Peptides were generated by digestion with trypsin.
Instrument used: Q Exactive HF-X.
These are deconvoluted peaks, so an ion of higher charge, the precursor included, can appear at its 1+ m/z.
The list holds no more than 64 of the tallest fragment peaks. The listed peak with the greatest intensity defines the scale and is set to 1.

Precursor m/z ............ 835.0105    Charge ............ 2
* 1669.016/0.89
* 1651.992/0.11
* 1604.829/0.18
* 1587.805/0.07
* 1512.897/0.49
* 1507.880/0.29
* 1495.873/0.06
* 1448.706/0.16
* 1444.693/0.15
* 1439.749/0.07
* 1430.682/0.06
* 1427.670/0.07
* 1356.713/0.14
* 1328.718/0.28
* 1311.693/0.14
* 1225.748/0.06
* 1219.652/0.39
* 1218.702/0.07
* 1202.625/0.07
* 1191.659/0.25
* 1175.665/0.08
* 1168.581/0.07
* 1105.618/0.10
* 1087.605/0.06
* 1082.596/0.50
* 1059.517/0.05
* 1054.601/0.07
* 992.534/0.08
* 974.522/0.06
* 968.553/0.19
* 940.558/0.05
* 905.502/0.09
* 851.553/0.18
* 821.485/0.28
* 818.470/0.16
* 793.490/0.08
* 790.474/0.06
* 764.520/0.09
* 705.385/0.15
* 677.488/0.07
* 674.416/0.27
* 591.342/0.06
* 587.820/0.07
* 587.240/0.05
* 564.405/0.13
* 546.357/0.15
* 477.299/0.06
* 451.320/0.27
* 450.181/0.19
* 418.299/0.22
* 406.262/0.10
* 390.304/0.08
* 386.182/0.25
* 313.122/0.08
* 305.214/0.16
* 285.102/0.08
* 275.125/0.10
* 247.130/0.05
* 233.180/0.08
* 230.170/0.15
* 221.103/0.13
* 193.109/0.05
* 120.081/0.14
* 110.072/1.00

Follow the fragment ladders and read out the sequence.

The precursor is at m/z 835.0105, its charge is 2+, and its neutral mass is 1668.006 Da.

y series read C-terminus first; origin at water plus a proton (19.018):
y1 451.320: +432.302 = K(+304.21)
y2 564.405: +113.085 = L/I
y3 677.488: +113.083 = L/I
y4 764.520: +87.032 = S
y5 851.553: +87.033 = S
MH+ minus the last y ion: 817.46 = an open gap

The b ladder begins at 1.007 (a proton) and is read from the N-terminus:
b1 406.262: +405.255 = T with the terminal +304.21
b2 477.299: +71.037 = A
b3 591.342: +114.043 = N
b4 705.385: +114.043 = N
b5 818.470: +113.085 = L/I
b6 905.502: +87.032 = S
b7 992.534: +87.032 = S
b8 1105.618: +113.084 = L/I
b9 1218.702: +113.084 = L/I
Last b ion to whole peptide (MH+, less water): 432.30 = K(+304.21)

Answer: the peptide is [TMTpro]-TANNISSLLK[TMTpro], with calculated mass 1668.007 Da. Caveat: nothing in these steps tells L from I.

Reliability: 0.99
Fragment matches: whole tag at 305.214 | b1 at 406.262 | y1 at 451.320 | b2 at 477.299 | y2 at 564.405 | b3 at 591.342 | y3 at 677.488 | b4 at 705.385 | y4 at 764.520 | a5 at 790.474 | b5 at 818.470 | y5 at 851.553 | b6 at 905.502 | b7-H2O at 974.522 | b7 at 992.534 | b8-H2O at 1087.605 | b8 at 1105.618 | b9 at 1218.702 | precursor at 1669.016